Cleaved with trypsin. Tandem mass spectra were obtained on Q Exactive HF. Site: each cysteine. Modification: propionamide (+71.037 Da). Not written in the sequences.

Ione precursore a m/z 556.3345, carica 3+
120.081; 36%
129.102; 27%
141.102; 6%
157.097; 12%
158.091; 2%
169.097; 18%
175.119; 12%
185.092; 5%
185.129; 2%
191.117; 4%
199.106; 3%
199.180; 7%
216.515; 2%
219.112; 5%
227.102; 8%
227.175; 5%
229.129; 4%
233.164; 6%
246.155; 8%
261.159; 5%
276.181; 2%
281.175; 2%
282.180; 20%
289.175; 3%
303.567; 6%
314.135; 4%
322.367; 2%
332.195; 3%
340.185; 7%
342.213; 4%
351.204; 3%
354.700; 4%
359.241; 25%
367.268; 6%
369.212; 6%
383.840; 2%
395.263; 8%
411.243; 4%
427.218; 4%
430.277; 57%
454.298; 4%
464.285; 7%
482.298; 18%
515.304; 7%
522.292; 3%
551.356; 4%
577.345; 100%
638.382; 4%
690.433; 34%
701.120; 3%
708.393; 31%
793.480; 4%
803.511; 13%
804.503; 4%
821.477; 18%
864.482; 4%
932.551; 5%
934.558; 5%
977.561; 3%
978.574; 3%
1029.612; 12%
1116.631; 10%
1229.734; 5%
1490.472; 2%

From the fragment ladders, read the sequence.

The precursor, m/z 556.3345 with charge state 3+, has neutral mass 1665.982 Da.

Here is the y series, read from the C-terminus and starting from water plus a proton (19.018):
y1 175.119: +156.101 = R
y2 246.155: +71.036 = A
y3 359.241: +113.086 = L/I
y4 430.277: +71.036 = A
y5 577.345: +147.068 = F
y6 690.433: +113.088 = L/I
y7 803.511: +113.078 = L/I
y8 932.551: +129.040 = E
y9 1029.612: +97.061 = P
y10 1116.631: +87.019 = S
y11 1229.734: +113.103 = L/I
Subtracting the last y ion from MH+: 437.25 = a stretch of undetermined residues

The b ladder begins at 1.007 (a proton) and is read from the N-terminus:
b? 157.097: +156.090 = maybe R, or G + V; order not shown
b? 551.356: +394.259 = a stretch of undetermined residues
b? 638.382: +87.026 = S
b? 864.482: +226.100 = maybe E + P; order not shown
b? 977.561: +113.079 = L/I

Given the precursor mass, the b ion at 157.097 and the y ion at 1229.734 break bonds that are 281.17 apart: a stretch of undetermined residues

These steps get as far as {156.090}{281.17}LSPELLFALAR, leaving the gaps open. Any L could be I.

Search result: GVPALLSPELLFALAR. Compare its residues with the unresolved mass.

156.090: GV, 156.090 by calculation
281.17: PAL, 281.174 by calculation
The whole peptide comes to 1665.982 Da, against 1665.982 measured.

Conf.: almost certain
Fragment matches: [(120.08, "Imm-F"), (129.10, "a2"), (141.10, "internal-PA-CO"), (157.10, "b2"), (158.09, "y1-NH3"), (169.10, "internal-PA"), (175.12, "y1"), (185.09, "internal-SP"), (185.13, "internal-AL"), (191.12, "internal-FA-CO"), (199.11, "internal-PE-CO"), (199.18, "internal-LL-CO"), (219.11, "internal-FA"), (227.10, "internal-PE"), (227.18, "internal-LL"), (229.13, "y2-NH3"), (233.16, "internal-LF-CO"), (246.16, "y2"), (261.16, "internal-LF"), (282.18, "internal-PAL"), (289.18, "y5²⁺"), (314.14, "internal-SPE"), (332.20, "internal-LFA"), (340.19, "internal-PEL"), (342.21, "y3-NH3"), (359.24, "y3"), (395.26, "internal-PALL"), (427.22, "internal-LSPE"), (430.28, "y4"), (482.30, "internal-PALLS"), (515.30, "y9²⁺"), (551.36, "b6"), (577.35, "y5"), (638.38, "b7"), (690.43, "y6"), (803.51, "y7"), (864.48, "b9"), (932.55, "y8"), (977.56, "b10"), (1029.61, "y9"), (1116.63, "y10"), (1229.73, "y11")]